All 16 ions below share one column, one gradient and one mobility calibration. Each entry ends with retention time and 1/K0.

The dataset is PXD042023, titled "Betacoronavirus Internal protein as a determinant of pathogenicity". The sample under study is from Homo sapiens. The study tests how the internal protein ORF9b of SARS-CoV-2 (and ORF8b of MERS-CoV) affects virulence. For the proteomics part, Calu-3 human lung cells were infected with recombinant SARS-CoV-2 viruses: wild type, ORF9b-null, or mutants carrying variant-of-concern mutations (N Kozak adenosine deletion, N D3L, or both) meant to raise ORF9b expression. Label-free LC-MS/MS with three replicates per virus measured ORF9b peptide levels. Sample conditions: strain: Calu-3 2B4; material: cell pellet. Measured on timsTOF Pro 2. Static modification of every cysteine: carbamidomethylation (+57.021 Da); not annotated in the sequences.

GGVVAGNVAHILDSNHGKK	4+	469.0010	22.7	0.750
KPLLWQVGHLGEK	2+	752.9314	30.5	1.023
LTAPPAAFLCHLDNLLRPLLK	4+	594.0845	54.5	0.900
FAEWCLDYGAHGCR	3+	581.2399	33.7	0.855
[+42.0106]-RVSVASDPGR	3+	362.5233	15.2	0.686
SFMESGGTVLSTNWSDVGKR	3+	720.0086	39.7	0.938
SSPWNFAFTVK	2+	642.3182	44.4	0.932
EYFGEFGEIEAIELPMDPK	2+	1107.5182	52.6	1.241
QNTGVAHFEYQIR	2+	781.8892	26.7	1.052
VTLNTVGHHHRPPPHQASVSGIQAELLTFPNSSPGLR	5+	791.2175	36.2	1.088
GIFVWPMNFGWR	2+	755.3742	54.4	1.005
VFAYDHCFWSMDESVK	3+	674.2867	41.2	0.881
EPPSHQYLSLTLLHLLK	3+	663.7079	45.4	0.942
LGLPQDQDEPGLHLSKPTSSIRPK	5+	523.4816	30.2	0.830
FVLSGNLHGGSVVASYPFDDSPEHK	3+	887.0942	39.3	1.103
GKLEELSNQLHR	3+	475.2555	21.5	0.764